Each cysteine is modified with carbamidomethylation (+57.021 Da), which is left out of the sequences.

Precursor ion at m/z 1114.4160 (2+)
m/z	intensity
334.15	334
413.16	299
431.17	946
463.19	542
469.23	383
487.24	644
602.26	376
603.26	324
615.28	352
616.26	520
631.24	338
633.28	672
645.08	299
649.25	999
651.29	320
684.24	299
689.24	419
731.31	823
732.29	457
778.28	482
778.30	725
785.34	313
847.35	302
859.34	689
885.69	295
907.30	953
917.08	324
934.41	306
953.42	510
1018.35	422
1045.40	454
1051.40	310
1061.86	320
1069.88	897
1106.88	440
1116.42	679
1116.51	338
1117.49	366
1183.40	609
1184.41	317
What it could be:
1. QDATADEQGEFEEEEGEDEA: firm
Mods: none
Formula: C88H126N22O46
Error: -1.0 ppm
Observed mass: 2226.817 Da
Identified fragments:
mz,ion
334.15,y3
463.19,y4
469.23,b5-H2O
487.24,b5
602.26,b6
649.25,y6
731.31,b7
732.29,b7 M+1
778.30,y7
859.34,b8
907.30,y8
1045.40,b10
1183.40,y10
1184.41,y10 M+1

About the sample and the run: Species sampled: Homo sapiens. The sample: material: neural retina; clinical group: healthy (no visual impairment). Proteins were digested with chymotrypsin. Which instrument? timsTOF Pro 2. Fragments were measured at unit resolution, so match them within 0.5 m/z.